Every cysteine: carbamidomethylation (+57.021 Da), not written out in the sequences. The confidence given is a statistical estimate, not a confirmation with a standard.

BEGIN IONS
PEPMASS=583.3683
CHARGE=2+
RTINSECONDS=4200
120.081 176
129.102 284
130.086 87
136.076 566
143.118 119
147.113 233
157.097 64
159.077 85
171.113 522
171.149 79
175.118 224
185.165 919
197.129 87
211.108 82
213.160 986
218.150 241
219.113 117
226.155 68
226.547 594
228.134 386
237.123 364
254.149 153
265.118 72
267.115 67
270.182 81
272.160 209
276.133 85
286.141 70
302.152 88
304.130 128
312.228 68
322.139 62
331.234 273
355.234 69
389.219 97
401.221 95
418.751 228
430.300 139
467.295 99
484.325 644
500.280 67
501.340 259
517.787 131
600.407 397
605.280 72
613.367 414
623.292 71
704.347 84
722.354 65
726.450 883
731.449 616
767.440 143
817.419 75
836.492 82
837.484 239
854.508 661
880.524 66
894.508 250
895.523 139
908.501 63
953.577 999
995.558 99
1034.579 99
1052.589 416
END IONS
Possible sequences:
* IVVQLEPVIR (high)
Error: -0.9 ppm
Matched intensity: 45%
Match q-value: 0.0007
Source protein: Periplasmic protein (DUF2233) (Ferpe_0083, H9U9Q2)
Protein positions: 200-209
Organism: Fervidobacterium pennivorans
Fragment matches: 175.118 (y1), 185.165 (a2), 197.129 (PV internal), 213.160 (b2), 228.134 (VQ internal), 312.228 (b3), 418.751 (y7-H2O++), 467.295 (y4-NH3), 484.325 (y4), 613.367 (y5), 726.450 (y6), 836.492 (y7-H2O), 837.484 (y7-NH3), 854.508 (y7), 953.577 (y8)
Probable second peptide in the scan: IGTYMVAVLAK (2+), giving 147.113 (y1), 171.113 (b2), 218.150 (y2), 272.160 (b3), 331.234 (y3), 430.300 (y4), 501.340 (y5), 600.407 (y6), 731.449 (y7), 894.508 (y8), 995.558 (y9)

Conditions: In terms of species, the sample is from Fervidobacterium pennivorans DSM 9078. Recorded for this sample: strain: DSM 9078; genome: CP003260. Digest: trypsin. Tandem mass spectra were obtained on Orbitrap Exploris 480.